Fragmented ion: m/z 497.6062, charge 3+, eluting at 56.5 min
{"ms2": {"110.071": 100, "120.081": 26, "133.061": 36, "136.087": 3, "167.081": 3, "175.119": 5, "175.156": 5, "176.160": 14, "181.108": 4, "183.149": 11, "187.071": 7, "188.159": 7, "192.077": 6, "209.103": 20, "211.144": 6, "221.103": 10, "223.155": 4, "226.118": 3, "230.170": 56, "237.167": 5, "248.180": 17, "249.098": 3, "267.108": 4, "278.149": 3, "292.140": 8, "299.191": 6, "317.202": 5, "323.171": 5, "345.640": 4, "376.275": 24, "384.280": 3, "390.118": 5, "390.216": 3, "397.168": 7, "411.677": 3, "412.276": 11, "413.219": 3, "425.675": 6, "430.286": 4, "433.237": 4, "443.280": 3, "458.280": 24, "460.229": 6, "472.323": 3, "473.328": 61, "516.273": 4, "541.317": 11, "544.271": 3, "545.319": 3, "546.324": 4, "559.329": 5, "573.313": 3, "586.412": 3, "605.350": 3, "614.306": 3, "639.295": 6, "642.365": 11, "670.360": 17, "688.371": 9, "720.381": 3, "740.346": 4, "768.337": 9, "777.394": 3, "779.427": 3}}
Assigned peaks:
376.275	y1
473.328	y2
237.167	y2++
586.412	y3
397.168	b1
639.295	b3
768.337	b4
412.276	b2-H3PO4
541.317	b3-H3PO4
670.360	b4-H3PO4
740.346	a4
110.071	H immonium
230.170	cleaved tag
Candidates:
1. [TMT6plex]-S[Phospho]IEEHLPK[TMT6plex] [0.99]
Elemental formula: C58[13C]8H110N13[15N]2O21P; Monoisotopic mass: 1489.7947 Da; Precursor error: +1.4 ppm; Backbone bonds with an ion: 6 of 7

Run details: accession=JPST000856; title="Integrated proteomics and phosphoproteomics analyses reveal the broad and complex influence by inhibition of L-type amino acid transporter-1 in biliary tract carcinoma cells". Organism: Homo sapiens. Digestion protease: trypsin. Which instrument? Q Exactive.